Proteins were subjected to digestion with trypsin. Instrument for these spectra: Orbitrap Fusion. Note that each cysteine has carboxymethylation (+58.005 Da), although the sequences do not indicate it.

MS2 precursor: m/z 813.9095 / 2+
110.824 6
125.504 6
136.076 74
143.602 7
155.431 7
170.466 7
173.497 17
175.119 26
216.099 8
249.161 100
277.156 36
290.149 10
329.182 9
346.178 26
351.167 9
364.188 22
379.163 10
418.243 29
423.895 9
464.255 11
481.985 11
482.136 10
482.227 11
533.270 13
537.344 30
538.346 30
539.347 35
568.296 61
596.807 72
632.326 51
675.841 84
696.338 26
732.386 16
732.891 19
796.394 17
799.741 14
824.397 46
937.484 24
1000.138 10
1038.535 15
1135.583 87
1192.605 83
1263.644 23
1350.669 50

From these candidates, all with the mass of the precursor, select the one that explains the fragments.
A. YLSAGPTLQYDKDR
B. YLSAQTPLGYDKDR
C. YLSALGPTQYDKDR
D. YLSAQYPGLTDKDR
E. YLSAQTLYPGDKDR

Answer: A, YLSAGPTLQYDKDR. Matched fragment ions of the b and y series: 19 for A, 14 for B, 15 for C, 13 for D and 13 for E.

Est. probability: 0.99
Matched peaks: y1 at 175.12, y2 at 290.15, y3 at 418.24, y4 at 533.27, y5 at 696.34, y6 at 824.40, y7 at 937.48, y8 at 1038.54, y9 at 1135.58, y9++ at 568.30, y10 at 1192.61, y10++ at 596.81, y11 at 1263.64, y11++ at 632.33, y12 at 1350.67, y12++ at 675.84, y13++ at 732.39, b2 at 277.16, b3 at 364.19, b3-H2O at 346.18, a2 at 249.16, internal SAG at 216.10, internal LSAG at 329.18, Y immonium at 136.08, y13++ iso1 at 732.89